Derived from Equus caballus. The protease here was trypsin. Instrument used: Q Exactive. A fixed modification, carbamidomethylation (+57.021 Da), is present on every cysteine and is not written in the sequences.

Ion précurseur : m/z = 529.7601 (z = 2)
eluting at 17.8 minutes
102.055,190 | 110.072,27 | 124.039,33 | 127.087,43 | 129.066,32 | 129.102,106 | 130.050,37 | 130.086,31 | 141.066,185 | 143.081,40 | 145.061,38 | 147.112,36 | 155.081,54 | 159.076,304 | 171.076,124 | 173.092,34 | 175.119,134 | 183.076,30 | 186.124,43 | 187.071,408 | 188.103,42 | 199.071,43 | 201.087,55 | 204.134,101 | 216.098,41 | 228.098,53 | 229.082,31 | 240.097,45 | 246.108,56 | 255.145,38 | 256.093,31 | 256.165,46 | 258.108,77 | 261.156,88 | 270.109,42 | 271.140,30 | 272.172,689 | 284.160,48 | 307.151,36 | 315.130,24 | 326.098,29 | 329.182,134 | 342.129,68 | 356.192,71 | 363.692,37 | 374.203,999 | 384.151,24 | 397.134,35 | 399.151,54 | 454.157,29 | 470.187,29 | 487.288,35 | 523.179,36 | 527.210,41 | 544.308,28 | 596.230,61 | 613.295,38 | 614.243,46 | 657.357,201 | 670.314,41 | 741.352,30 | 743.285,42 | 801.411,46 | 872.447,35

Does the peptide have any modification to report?
Yes. Present: oxidation on P6 and oxidation on P9.

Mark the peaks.
147.112 -> y1 +K | 204.134 -> y2 +G | 261.156 -> y3 +G | 374.203 -> y4 +P[Oxidation] | 487.288 -> y5 +I | 544.308 -> y6 +G | 657.357 -> y7 +P[Oxidation] | 329.182 -> y7(2+) | 801.411 -> y9 +GS | 872.447 -> y10 +A | 187.071 -> b2 +GE | 258.108 -> b3 +A | 315.130 -> b4 +G | 129.102 -> y1-H2O | 130.086 -> y1-NH3 | 186.124 -> y2-H2O | 356.192 -> y4-H2O | 363.692 -> y8-H2O(2+) | 240.097 -> b3-H2O | 384.151 -> b5-H2O | 159.076 -> a2 | 129.066 -> AG internal | 143.081 -> P[Oxidation]G-CO internal | 145.061 -> GS internal | 171.076 -> P[Oxidation]G internal | 173.092 -> EA-CO internal | 183.076 -> EA-H2O internal | 201.087 -> EA internal | 216.098 -> AGS internal | 228.098 -> P[Oxidation]GG internal | 284.160 -> P[Oxidation]GI internal | 102.055 -> imm. E

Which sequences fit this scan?
GEAGSP[Oxidation]GIP[Oxidation]GGK, high, 90%